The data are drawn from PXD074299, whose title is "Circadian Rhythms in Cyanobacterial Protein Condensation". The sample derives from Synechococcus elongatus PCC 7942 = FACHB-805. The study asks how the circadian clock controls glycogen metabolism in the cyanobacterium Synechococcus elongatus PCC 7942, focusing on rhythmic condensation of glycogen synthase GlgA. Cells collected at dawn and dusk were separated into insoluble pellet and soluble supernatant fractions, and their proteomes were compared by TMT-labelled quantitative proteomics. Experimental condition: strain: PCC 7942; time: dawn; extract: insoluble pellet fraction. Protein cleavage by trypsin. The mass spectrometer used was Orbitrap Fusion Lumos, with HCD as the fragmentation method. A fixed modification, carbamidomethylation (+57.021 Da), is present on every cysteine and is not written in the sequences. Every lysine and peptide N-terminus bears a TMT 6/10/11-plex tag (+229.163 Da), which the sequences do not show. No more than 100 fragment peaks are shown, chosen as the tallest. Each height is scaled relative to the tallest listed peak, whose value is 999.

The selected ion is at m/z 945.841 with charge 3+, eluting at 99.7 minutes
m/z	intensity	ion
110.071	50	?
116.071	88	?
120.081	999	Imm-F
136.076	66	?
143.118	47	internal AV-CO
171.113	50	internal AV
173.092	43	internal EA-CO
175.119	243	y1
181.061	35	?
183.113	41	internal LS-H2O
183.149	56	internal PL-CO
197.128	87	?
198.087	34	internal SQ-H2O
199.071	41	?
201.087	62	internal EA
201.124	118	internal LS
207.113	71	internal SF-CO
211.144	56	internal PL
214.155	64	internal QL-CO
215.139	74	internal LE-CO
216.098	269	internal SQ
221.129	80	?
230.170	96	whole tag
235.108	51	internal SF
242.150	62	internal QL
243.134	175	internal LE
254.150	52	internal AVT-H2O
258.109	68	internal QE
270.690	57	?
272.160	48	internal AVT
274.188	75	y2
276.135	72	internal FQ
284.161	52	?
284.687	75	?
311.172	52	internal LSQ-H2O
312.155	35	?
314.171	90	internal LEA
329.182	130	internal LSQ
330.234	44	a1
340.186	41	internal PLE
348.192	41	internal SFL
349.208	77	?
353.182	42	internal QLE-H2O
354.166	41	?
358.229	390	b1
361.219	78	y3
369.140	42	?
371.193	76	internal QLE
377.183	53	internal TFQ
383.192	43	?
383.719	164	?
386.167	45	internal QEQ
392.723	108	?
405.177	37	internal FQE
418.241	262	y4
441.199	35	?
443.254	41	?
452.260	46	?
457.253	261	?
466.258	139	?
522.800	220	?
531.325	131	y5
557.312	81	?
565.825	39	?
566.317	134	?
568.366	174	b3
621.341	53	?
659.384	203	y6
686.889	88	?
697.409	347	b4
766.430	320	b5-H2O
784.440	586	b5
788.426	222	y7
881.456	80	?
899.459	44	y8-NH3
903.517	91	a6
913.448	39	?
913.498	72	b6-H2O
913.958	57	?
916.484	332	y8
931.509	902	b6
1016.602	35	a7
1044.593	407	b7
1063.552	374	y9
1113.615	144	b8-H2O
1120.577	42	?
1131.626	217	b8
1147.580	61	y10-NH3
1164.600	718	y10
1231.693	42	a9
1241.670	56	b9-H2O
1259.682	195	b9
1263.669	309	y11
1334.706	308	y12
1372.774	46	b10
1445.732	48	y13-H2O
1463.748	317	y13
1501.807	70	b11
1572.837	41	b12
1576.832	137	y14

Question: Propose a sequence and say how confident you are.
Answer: QPLESFLSQLEAVTFQEQLGSVR
Match confidence: secure
Next best: none